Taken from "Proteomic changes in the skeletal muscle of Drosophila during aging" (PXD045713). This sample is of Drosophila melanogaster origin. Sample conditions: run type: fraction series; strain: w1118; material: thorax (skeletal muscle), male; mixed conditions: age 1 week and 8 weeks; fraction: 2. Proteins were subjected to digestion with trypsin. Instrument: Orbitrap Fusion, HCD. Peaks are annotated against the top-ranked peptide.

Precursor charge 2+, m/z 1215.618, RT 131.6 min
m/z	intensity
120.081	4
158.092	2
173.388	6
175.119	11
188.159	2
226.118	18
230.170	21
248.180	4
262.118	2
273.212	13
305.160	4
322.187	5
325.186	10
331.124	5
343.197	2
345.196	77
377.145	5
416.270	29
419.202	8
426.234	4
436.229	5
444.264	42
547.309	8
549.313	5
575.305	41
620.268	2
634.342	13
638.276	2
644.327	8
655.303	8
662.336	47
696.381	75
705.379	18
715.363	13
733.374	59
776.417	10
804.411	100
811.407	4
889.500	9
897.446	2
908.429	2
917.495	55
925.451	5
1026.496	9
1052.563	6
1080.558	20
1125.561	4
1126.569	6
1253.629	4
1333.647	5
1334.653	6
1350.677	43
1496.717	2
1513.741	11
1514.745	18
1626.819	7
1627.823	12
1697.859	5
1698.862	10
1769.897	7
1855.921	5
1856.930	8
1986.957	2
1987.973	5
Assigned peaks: 175.119: y1, 322.187: y2, 436.229: y3, 549.313: y4, 696.381: y5, 811.407: y6, 925.451: y7, 1026.496: y8, 1125.561: y9, 1253.629: y10, 1350.677: y11, 1513.741: y12, 1626.819: y13, 1697.859: y14, 1855.921: y16, 1986.957: y17, 345.196: b1, 444.264: b2, 575.305: b3, 662.336: b4, 733.374: b5, 804.411: b6, 917.495: b7, 1080.558: b8, 158.092: y1-NH3, 305.160: y2-NH3, 419.202: y3-NH3, 908.429: y7-NH3, 1333.647: y11-NH3, 1496.717: y12-NH3, 644.327: b4-H2O, 715.363: b5-H2O, 416.270: a2, 547.309: a3, 634.342: a4, 705.379: a5, 776.417: a6, 889.500: a7, 1052.563: a8, 226.118: PQ internal, 262.118: NF internal, 325.186: PQV internal, 331.124: TND internal, 343.197: SAAL internal, 377.145: NDF internal, 426.234: PQVT internal, 655.303: PQVTND internal, 120.081: immonium F, 230.170: cleaved tag, 1334.653: y11-NH3 iso1, 1514.745: y12 iso1, 1627.823: y13 iso1, 1698.862: y14 iso1, 1856.930: y16 iso1, 1987.973: y17 iso1
Call: (+229.16)-DVMSAALYPQVTNDFLNFR (confident, 99%)
PTMs: a TMT 6/10/11-plex tag on the N-terminus; Chemical formula: C107[13C]4H169N26[15N]O32S; Bond coverage: 18 of 18; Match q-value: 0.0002; Precursor neutral mass: 2429.221 Da; Residues the ladder does not order: none